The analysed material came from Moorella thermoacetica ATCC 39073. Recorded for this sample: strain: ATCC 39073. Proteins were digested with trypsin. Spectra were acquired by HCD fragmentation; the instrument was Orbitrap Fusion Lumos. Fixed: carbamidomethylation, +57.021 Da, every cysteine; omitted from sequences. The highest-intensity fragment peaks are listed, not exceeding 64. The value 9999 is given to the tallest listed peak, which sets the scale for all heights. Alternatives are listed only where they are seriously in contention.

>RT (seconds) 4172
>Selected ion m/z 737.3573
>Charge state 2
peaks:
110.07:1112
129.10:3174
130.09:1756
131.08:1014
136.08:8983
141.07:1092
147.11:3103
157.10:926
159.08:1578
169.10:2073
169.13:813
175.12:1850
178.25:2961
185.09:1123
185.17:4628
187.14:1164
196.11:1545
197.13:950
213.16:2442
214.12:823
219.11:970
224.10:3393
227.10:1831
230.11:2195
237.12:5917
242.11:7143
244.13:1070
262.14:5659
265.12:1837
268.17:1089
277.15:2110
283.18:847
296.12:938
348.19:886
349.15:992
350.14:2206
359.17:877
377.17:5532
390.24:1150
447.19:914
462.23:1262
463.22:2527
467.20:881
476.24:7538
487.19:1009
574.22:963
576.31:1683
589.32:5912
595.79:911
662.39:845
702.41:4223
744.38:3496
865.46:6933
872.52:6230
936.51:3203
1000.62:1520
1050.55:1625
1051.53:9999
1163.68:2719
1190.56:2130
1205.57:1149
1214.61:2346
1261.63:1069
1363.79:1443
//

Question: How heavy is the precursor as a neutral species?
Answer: 1472.700 Da = 2 × (m/z − 1.00728).

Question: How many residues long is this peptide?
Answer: Residue count: 13.

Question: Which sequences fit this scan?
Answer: GTTYN(+0.98)AYLIVDDK [almost certain]

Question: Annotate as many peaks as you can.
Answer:
m/z 147.11: y1
m/z 262.14: y2
m/z 377.17: y3
m/z 476.24: y4
m/z 589.32: y5
m/z 702.41: y6
m/z 865.46: y7
m/z 936.51: y8
m/z 1051.53: y9
m/z 1214.61: y10
m/z 159.08: b2
m/z 129.10: y1-H2O
m/z 130.09: y1-NH3
m/z 244.13: y2-H2O
m/z 141.07: b2-H2O
m/z 242.11: b3-H2O
m/z 131.08: a2
m/z 185.17: internal-IV-CO
m/z 213.16: internal-IV
m/z 237.12: internal-TY-CO
m/z 265.12: internal-TY
m/z 277.15: internal-YL
m/z 348.19: internal-AYL
m/z 350.14: internal-YN(+0.98)A
m/z 390.24: internal-YLI
m/z 463.22: internal-N(+0.98)AYL
m/z 136.08: immonium Y

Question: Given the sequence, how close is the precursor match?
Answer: The error is -2.3 ppm, given a calculated m/z of 737.3590.